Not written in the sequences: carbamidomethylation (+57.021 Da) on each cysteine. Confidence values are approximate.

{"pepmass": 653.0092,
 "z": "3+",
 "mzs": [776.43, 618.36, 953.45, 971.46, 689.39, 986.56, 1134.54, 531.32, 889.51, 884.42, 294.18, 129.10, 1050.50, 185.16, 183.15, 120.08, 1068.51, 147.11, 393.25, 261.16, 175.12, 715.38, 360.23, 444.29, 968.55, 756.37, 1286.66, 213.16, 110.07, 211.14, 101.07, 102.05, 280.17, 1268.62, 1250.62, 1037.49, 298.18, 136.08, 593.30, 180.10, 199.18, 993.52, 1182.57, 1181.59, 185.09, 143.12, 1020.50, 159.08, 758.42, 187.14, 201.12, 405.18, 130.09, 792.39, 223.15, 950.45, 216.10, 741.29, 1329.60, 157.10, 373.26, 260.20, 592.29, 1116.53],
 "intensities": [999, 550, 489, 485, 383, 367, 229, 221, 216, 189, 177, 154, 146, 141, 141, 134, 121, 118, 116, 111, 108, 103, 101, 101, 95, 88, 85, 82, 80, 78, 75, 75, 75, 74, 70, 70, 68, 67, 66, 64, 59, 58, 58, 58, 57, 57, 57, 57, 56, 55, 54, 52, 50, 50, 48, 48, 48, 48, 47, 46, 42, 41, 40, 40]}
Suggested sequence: LVDAHGYQSPLSASSAVVR
Probability correct: 99%
Lower-ranked matches: none close
Modified residues: none
Elemental formula: C85H137N25O28
Theoretical neutral mass: 1956.0065 Da
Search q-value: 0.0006
Stretches of unproven order: L1-V2, D3-G6
Fragment annotation:
101.07	immonium Q
110.07	immonium H
136.08	immonium Y
157.10	int. SP-CO
159.08	int. SA
175.12	y1
183.15	int. PL-CO
185.09	int. SP
185.16	a2
201.12	int. LS
211.14	int. PL
213.16	b2
216.10	int. QS
280.17	int. SPL-H2O
298.18	int. SPL
373.26	y3
444.29	y4
531.32	y5
593.30	b6
618.36	y6
689.39	y7
756.37	b7
758.42	y8-H2O
776.43	y8
884.42	b8
889.51	y9
953.45	b9-H2O
968.55	y10-H2O
971.46	b9
986.56	y10
1050.50	b10-H2O
1068.51	b10
1181.59	b11
1250.62	b12-H2O
1268.62	b12

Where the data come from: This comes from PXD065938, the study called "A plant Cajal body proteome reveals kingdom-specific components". Sample origin: Nicotiana benthamiana. Conditions of this sample: material: leaf nuclear fractions and isolated Cajal bodies; extract: fluorescence-activated sorted nuclei and particles, crosslink reversed; method: label-free, Orbitrap Exploris 480, top20 HCD; pooled peak list. Proteins were proteolysed with trypsin. Fragment peaks have been charge-reduced to 1+ wherever their charge could be determined.